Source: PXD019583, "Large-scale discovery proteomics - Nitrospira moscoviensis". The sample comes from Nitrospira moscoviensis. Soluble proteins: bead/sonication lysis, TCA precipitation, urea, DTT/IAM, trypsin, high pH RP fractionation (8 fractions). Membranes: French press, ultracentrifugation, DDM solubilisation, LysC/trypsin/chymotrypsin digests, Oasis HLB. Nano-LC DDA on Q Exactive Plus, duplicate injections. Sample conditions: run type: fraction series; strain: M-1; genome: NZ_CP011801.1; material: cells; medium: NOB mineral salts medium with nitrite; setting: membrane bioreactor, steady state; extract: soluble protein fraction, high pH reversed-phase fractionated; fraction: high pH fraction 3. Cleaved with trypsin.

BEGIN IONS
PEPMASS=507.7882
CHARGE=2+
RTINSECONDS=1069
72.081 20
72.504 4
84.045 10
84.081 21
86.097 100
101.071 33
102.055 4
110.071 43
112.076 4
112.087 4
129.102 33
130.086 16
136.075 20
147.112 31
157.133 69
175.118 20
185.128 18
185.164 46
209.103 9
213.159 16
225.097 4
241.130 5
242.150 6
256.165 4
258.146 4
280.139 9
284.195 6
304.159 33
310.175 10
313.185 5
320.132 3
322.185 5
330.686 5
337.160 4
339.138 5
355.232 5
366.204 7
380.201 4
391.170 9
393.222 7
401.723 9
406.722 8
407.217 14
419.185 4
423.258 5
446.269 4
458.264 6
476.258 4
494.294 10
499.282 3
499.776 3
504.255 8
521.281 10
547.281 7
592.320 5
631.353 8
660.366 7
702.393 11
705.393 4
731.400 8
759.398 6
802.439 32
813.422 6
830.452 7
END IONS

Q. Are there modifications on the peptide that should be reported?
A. Nope.

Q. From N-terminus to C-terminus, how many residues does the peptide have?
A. The peptide has 9 residues.

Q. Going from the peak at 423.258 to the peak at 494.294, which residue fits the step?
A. The interval measures 71.036 and matches alanine (A), residue mass 71.037.

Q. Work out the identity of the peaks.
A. y1 +K 147.11, y2 +Y 310.18, y3 +L 423.26, y4 +A 494.29, y5 +H 631.35, y6 +A 702.39, y7 +Q 830.45, b2 +AL 185.13, b3 +Q 313.19, b5 +AH 521.28, b6 +A 592.32, b7 +L 705.39, y1-H2O 129.10, y1-NH3 130.09, y7-NH3 813.42, y7-NH3++ 407.22, b5-NH3 504.26, a2 157.13, precursor-NH3++ 499.28, internal-AH 209.10, internal-LQ 242.15, internal-AHA 280.14, internal-HAL 322.19, internal-QAH 337.16, internal-AHAL 393.22, immonium Q-NH3 84.05, immonium K-NH3 84.08, immonium L/I 86.10, immonium Q 101.07, immonium H 110.07, immonium Y 136.08

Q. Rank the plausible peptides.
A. ALQAHALYK
ID confidence: very high
Other contenders: none found
Another precursor seems to contribute: VIAALKDER/2 at m/z 507.80, with y1 175.12, b2 213.16, b3 284.20, y2 304.16, b4 355.23, y3 419.19, y4 547.28, y5 660.37, y6 731.40, y7 802.44